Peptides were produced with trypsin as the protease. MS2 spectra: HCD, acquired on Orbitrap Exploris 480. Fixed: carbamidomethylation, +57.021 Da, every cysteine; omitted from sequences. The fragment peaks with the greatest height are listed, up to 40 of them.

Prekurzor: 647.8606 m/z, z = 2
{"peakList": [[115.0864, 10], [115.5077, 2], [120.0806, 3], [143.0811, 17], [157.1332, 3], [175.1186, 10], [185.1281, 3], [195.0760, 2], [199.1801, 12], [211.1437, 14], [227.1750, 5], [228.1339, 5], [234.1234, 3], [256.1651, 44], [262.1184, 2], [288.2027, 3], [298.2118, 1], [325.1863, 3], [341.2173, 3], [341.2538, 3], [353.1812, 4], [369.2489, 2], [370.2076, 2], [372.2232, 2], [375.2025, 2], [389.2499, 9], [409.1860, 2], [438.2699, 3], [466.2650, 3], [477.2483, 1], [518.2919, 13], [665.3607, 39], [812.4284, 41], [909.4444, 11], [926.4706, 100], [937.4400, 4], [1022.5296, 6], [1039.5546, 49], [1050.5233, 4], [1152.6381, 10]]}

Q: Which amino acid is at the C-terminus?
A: Arginine, R.

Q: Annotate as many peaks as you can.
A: 175.1186 = y1 +R, 288.2027 = y2 +L, 389.2499 = y3 +T, 518.2919 = y4 +E, 665.3607 = y5 +F, 812.4284 = y6 +F, 926.4706 = y7 +N, 1039.5546 = y8 +L, 1152.6381 = y9 +L, 143.0811 = b2 +AA, 256.1651 = b3 +L, 369.2489 = b4 +L, 372.2232 = y3-NH3, 909.4444 = y7-NH3, 1022.5296 = y8-NH3, 466.2650 = b5-NH3, 115.0864 = a2, 341.2538 = a4, 157.1332 = internal AL-CO, 185.1281 = internal AL, 199.1801 = internal LL-CO, 227.1750 = internal LL, 228.1339 = internal LN, 234.1234 = internal NF-CO, 262.1184 = internal NF, 298.2118 = internal ALL, 341.2173 = internal LLN, 375.2025 = internal LNF, 409.1860 = internal NFF, 120.0806 = immonium F

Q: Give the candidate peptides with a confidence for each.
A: AALLNFFETLR 0.99

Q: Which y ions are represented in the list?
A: y1, y2, y3, y4, y5, y6, y7, y8 and y9.